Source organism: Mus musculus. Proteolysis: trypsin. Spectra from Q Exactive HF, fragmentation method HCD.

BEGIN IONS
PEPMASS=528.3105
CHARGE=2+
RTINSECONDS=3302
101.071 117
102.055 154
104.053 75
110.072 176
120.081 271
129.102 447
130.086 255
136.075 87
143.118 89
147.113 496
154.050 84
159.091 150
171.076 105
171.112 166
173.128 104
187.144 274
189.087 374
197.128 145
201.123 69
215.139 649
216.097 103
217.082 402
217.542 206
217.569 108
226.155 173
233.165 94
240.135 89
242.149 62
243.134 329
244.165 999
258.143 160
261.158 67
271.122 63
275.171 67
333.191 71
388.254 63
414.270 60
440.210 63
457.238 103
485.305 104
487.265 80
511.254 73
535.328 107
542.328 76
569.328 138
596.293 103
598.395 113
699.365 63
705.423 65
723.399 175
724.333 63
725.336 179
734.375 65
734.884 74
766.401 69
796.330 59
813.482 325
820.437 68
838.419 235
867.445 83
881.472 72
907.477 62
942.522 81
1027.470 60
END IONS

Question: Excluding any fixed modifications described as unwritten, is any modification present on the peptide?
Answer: No, none to report.

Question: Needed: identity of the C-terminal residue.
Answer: Lysine, K.

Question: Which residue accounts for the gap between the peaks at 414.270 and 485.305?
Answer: Gap 71.035: alanine (A), residue mass 71.037.

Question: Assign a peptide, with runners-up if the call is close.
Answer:
#1 LESQLAGIPK - 0.99

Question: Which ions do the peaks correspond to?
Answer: 147.113 = y1, 244.165 = y2, 414.270 = y4, 485.305 = y5, 598.395 = y6, 813.482 = y8, 942.522 = y9, 243.134 = b2, 699.365 = b7, 129.102 = y1-H2O, 130.086 = y1-NH3, 226.155 = y2-H2O, 440.210 = b4-H2O, 215.139 = a2, 242.149 = internal-LAG, 101.071 = imm. Q, 102.055 = imm. E

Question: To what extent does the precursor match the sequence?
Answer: Calculated m/z: 528.3084; error: +4.0 ppm.